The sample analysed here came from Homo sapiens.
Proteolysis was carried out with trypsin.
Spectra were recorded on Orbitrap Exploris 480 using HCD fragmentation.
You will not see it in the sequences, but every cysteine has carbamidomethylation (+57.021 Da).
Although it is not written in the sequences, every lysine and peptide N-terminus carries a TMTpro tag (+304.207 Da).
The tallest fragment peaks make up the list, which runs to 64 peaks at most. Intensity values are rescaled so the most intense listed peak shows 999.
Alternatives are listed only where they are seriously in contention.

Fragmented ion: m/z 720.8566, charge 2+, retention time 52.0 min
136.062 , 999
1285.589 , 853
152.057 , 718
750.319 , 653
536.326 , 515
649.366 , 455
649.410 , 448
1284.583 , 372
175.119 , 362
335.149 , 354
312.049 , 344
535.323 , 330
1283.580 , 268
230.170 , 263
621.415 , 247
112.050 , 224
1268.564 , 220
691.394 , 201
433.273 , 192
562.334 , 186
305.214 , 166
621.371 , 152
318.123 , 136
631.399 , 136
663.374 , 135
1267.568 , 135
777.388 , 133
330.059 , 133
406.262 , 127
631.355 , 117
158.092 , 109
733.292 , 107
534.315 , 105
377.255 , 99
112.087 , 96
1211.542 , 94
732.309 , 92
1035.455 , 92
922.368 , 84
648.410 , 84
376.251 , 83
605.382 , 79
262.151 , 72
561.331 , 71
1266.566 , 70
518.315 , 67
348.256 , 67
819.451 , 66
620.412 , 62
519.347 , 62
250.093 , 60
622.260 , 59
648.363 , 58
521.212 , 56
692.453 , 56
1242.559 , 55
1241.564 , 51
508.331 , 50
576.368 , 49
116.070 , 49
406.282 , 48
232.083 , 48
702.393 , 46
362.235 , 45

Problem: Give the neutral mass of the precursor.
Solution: M = (m/z − 1.00728) × 2 = 1439.699 Da.

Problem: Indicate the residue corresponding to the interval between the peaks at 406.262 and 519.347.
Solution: Gap 113.085: leucine or isoleucine (L/I), residue mass 113.084.

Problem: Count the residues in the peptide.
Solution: Peptide length = 10 residues.

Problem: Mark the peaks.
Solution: y1+ +R at 175.12 | y2+ +C at 335.15 | y4+ +GE at 521.21 | y5+ +T at 622.26 | y6+ +Q at 750.32 | y8+ +GD at 922.37 | y9+ +L at 1035.46 | b1+ +T at 406.26 | b2+ +L at 519.35 | b3+ +G at 576.37 | b4+ +D at 691.39 | b5+ +Q at 819.45 | y1-NH3+ at 158.09 | y2-NH3+ at 318.12 | y6-H2O+ at 732.31 | y6-NH3+ at 733.29 | imm. R-NH3 at 112.09 | tag ion at 305.21

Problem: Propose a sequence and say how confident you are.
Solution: TLGDQTGECR (prob. 99%)

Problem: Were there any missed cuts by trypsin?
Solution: No.

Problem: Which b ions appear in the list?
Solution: b1, b2, b3, b4 and b5.